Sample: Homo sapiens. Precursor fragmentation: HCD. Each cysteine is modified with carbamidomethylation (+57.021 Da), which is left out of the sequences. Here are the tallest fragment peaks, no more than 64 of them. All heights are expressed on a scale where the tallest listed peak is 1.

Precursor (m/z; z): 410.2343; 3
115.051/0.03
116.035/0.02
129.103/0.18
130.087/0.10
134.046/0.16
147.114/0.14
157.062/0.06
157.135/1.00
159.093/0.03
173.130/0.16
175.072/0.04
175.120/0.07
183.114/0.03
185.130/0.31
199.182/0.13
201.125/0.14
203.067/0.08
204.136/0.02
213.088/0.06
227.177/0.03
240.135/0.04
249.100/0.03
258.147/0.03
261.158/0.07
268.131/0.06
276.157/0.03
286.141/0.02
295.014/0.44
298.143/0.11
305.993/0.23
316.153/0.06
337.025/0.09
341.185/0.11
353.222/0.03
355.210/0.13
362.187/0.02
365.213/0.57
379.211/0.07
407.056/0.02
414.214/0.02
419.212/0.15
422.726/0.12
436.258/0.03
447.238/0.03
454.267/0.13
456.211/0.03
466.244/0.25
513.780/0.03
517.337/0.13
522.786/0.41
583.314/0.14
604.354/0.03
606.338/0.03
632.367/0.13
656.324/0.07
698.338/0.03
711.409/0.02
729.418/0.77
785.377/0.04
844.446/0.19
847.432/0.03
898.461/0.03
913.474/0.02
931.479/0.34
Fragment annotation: 129.103 is y1-H2O+, 130.087 is y1-NH3+, 147.114 is y1+, 157.135 is a2+, 173.130 is int LS-CO, 175.072 is int SD-CO, 183.114 is int LS-H2O, 185.130 is b2+, 199.182 is int LL-CO, 201.125 is int LS, 203.067 is int SD, 213.088 is int DP, 227.177 is int LL, 258.147 is y2-H2O+, 276.157 is y2+, 298.143 is int LSD-H2O, 316.153 is int LSD, 341.185 is int PDK, 365.213 is y6++, 414.214 is y7-NH3++, 422.726 is y7++, 454.267 is int PDKI, 456.211 is int DPDK, 466.244 is y8++, 513.780 is y9-H2O++, 517.337 is y4+, 522.786 is y9++, 583.314 is int PDKIE, 632.367 is y5+, 711.409 is y6-H2O+, 729.418 is y6+, 844.446 is y7+, 913.474 is y8-H2O+, 931.479 is y8+
Assignment: ALLSDPDKIEK
Match confidence: almost certain
Formula: C54H93N13O19
Mass error: +8.1 ppm
Intensity explained: 74%
Cleavages seen: 8 of 10
Protein's organism: Homo sapiens
Order not shown by the fragments: A1-L2, K8-I9